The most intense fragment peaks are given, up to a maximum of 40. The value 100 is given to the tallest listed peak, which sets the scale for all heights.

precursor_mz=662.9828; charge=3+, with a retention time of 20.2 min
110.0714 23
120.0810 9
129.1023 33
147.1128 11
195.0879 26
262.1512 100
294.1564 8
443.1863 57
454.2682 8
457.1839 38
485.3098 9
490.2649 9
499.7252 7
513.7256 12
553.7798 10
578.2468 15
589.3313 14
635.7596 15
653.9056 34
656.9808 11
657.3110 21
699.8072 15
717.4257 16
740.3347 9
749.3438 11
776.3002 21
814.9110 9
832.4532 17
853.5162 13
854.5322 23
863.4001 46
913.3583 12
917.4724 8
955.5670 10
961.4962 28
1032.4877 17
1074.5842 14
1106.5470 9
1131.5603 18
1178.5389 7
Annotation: no ion series assigned
Best hit: unknown

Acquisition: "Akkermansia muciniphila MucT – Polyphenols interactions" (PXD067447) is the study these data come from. Sampled organism(s): Akkermansia muciniphila ATCC BAA-835. Sample conditions: strain: MucT (ATCC BAA-835); material: cells; medium: basal medium; treatment: vehicle control; time: 21 h. Digestion enzyme: trypsin. Mass spectrometer Orbitrap Exploris 480, fragmentation HCD.